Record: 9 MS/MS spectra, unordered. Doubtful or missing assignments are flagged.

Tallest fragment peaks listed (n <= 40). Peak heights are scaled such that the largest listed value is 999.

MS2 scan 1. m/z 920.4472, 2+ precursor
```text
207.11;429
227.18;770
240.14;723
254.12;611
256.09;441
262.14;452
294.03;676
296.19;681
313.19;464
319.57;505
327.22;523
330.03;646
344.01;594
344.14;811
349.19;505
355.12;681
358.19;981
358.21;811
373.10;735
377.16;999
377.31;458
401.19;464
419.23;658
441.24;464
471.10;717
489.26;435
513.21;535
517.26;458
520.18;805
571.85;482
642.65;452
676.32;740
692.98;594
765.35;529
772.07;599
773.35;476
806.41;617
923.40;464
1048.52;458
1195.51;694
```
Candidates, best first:
1) ALFSIIGSEMDWIDDK, 90%
Peak assignments:
* 262.14 = y2
* 419.23 = b4
* 676.32 = y5
* 773.35 = y6-H2O
* 1195.51 = y10

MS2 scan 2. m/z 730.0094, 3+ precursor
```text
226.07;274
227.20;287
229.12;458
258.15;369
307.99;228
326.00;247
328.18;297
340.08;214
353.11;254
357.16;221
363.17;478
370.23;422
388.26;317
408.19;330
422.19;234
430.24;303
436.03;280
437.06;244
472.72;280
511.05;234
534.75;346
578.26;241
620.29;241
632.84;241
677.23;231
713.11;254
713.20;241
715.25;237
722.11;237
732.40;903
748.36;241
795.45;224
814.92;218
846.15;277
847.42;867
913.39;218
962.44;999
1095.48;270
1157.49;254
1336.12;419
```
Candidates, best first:
1) AFGMDDYLSLLDDSEQQIK, 90%
Peak assignments:
* 388.26 = y3
* 472.72 = y8-H2O(2+)
* 732.40 = y6
* 847.42 = y7
* 913.39 = b8
* 962.44 = y8
* 1095.48 = b10-H2O

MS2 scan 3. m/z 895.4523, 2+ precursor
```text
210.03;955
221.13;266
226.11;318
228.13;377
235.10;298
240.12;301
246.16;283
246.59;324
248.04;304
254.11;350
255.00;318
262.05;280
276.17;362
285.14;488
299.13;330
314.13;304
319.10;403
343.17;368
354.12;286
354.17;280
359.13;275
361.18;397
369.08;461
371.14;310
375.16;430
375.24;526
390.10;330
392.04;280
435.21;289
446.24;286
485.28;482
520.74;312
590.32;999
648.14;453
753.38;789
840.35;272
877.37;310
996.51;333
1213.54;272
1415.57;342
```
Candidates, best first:
1) TC[Carbamidomethyl]IAQGDC[Carbamidomethyl]ILLLADAR, 60%
Peak assignments:
* 246.16 = y2
* 343.17 = y3-H2O
* 361.18 = y3

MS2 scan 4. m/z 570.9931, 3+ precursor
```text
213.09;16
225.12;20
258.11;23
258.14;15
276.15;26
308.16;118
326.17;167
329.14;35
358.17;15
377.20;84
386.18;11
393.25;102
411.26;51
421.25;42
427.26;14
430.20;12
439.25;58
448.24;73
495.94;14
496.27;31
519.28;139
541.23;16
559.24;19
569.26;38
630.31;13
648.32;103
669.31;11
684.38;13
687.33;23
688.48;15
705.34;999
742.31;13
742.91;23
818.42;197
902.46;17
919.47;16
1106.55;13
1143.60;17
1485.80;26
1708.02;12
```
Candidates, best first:
1) TLILIQNPDNLLSEK, 60%
Peak assignments:
* 258.14 = y2-H2O
* 276.15 = y2
* 818.42 = y7

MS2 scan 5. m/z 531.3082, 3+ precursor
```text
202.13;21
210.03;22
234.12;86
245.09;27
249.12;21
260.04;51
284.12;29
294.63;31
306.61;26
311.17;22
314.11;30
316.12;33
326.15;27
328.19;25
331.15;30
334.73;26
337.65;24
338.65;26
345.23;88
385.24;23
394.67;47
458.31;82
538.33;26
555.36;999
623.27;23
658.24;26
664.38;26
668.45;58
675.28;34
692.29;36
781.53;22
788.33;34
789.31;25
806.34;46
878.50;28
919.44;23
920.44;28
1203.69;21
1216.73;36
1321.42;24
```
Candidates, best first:
1) VFEPLKIVYLNEK, 60%
Peak assignments:
* 664.38 = y11-H2O(2+)
* 878.50 = y7
* 1216.73 = y10

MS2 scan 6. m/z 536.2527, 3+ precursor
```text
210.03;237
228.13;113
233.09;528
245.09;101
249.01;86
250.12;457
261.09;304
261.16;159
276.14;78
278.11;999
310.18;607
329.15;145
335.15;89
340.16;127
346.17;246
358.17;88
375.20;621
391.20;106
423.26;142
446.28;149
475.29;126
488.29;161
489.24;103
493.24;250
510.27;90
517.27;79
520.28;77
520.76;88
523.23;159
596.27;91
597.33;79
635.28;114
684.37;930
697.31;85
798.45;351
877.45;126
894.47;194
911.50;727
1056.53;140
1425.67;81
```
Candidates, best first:
1) RGEEFAGELENAER, 60%
Peak assignments:
* 358.17 = y3-NH3
* 375.20 = y3
* 489.24 = y4
* 697.31 = y12(2+)

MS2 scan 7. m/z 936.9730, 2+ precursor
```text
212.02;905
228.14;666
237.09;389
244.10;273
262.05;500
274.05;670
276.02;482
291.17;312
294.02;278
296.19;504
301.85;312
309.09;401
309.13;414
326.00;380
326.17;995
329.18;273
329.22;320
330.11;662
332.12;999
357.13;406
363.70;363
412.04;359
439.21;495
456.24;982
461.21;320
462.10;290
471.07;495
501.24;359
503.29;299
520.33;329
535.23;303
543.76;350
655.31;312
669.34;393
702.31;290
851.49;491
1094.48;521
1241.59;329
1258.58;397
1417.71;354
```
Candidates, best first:
1) LNLDPLLTDDMNNLSGK, 90%
Peak assignments:
* 228.14 = b2
* 291.17 = y3
* 326.17 = int. LDP
* 439.21 = b4-NH3
* 456.24 = b4
* 1094.48 = y10
* 1241.59 = b11
* 1417.71 = y13

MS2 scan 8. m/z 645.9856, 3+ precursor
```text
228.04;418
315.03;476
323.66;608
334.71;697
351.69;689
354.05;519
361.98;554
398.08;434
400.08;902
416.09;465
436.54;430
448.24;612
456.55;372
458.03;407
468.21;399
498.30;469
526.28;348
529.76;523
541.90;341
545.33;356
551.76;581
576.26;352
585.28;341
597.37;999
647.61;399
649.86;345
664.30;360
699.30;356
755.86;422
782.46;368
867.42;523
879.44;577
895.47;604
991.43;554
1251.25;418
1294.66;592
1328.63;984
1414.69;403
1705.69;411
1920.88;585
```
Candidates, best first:
1) KAGGIAVANYDSVNENGEK, 90%
Peak assignments:
* 334.71 = b8(2+)
* 498.30 = b6
* 576.26 = y5
* 597.37 = b7
* 782.46 = b9
* 991.43 = y9

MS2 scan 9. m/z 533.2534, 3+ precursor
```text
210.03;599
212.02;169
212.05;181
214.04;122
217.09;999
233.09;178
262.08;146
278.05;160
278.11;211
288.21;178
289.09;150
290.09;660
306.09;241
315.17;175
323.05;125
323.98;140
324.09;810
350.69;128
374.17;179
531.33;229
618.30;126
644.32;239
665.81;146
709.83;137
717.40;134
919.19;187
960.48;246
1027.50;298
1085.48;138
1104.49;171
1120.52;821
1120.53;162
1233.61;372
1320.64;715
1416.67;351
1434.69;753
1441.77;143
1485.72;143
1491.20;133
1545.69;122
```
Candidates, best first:
1) YNSLC[Carbamidomethyl]QDWDKLR, 99%
Peak assignments:
* 278.11 = b2
* 315.17 = int. NSL
* 350.69 = y5-NH3(2+)
* 531.33 = y4
* 717.40 = y5
* 960.48 = y7
* 1120.52 = y8
* 1233.61 = y9
* 1320.64 = y10
* 1416.67 = y11-H2O
* 1434.69 = y11

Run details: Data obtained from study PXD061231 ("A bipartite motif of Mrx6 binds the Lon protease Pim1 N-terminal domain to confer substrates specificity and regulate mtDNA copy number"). The sample under study is from Saccharomyces cerevisiae. Proteins were subjected to digestion with trypsin. What were the spectra measured on? impact II. The peak lists were processed by MaxQuant, which moves fragments of known charge to their 1+ m/z.